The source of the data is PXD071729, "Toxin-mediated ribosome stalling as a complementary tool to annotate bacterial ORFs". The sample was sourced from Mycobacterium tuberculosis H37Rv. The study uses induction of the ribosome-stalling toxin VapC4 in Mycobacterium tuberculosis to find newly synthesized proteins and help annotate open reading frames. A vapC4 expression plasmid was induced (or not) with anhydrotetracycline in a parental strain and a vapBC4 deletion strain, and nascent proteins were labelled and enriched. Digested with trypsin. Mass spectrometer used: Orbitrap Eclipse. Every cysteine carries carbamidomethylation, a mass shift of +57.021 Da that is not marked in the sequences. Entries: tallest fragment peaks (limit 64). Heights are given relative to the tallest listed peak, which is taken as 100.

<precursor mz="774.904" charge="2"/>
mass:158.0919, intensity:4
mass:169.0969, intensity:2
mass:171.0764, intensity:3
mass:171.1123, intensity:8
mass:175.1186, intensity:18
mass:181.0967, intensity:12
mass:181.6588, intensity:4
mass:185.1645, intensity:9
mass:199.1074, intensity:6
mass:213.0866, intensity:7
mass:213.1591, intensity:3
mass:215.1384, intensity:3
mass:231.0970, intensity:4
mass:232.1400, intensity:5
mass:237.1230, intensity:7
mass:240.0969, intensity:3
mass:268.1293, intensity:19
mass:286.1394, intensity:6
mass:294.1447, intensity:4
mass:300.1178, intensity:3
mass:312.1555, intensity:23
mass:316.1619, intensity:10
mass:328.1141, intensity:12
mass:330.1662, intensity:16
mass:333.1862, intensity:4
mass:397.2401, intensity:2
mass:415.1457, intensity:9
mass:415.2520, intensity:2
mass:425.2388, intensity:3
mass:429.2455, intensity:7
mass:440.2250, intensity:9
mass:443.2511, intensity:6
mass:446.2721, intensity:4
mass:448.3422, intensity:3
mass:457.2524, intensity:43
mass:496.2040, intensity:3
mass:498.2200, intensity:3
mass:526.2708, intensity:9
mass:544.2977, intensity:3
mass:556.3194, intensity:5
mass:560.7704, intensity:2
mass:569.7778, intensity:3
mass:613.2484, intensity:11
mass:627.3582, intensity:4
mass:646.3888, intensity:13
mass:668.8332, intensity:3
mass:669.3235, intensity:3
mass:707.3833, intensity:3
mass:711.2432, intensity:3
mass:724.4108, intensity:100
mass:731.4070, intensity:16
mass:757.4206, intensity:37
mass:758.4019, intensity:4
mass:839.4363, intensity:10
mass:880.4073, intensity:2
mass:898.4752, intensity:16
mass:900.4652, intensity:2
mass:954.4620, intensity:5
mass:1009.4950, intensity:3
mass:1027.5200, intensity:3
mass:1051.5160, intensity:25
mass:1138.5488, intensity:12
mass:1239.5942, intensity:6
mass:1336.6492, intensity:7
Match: LVPTSPDDPAVPANR - 0.99
Modifications: none
Chemical formula: C67H109N19O23
Monoisotopic mass: 1547.7944 Da
Matched intensity: 62%
Backbone bonds with an ion: 11 of 14
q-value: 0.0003
Protein: Haloalkane dehalogenase 1 (dhmA1, P9WMS3)
Location: 215-229
Protein's organism: Mycobacterium tuberculosis
Order not shown by the fragments: L1-V2, P12-N14
Fragment ions: {"y1-NH3": 158.0919, "internal-PA": 169.0969, "internal-AV": 171.1123, "y1": 175.1186, "internal-PT-H2O": 181.0967, "a2": 185.1645, "internal-PT": 199.1074, "internal-PD": 213.0866, "b2": 213.1591, "internal-PTS-H2O": 268.1293, "internal-PTS": 286.1394, "internal-SPD": 300.1178, "internal-PDD": 328.1141, "internal-SPDD": 415.1457, "y4-NH3": 440.2250, "y4": 457.2524, "internal-PDDPA": 496.2040, "internal-PTSPD": 498.2200, "y5": 556.3194, "y11-H2O^2": 560.7704, "y11^2": 569.7778, "internal-PTSPDD": 613.2484, "y6": 627.3582, "y13^2": 668.8332, "y7-NH3": 707.3833, "y7": 724.4108, "y8": 839.4363, "y9": 954.4620, "y10": 1051.5160, "y11": 1138.5488, "y12": 1239.5942, "y13": 1336.6492}